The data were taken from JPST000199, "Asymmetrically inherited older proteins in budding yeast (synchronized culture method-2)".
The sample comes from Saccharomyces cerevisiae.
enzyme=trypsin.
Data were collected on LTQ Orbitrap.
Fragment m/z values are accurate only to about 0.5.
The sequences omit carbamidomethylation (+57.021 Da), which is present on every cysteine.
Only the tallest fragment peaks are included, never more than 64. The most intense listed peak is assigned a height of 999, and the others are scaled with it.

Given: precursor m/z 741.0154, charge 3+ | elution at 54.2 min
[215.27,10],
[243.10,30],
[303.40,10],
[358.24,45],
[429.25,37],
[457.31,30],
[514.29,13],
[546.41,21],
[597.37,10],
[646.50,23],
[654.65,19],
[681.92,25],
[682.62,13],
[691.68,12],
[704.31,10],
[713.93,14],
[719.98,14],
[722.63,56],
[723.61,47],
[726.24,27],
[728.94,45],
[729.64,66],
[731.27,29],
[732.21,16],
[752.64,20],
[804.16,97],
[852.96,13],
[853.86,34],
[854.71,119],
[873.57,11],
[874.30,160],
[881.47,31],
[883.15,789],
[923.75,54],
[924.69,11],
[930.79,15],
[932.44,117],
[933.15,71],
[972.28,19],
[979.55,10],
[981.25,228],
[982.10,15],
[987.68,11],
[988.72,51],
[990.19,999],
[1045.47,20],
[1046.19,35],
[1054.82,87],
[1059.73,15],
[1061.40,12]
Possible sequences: {"IEDVGTEDATEHATSLNEQR[+6.0201]": "99%"}
Modified residues: a heavy SILAC label on R20
Formula: C83[13C]6H143N27O39
Calculated monoisotopic mass: 2220.0238 Da
Mass error: +0.3 ppm
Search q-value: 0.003
Precursor neutral mass: 2220.024 Da
Residues the ladder does not order: E7-D8, T10-R20
Marked peaks:
646.50  y11++
681.92  y12++
804.16  y14++
854.71  y15++
883.15  y16++
932.44  y17++
990.19  y18++
1054.82  y19++
243.10  b2
358.24  b3
457.31  b4
981.25  y18-H2O++
429.25  a4
874.30  y16-H2O++ or y16-NH3++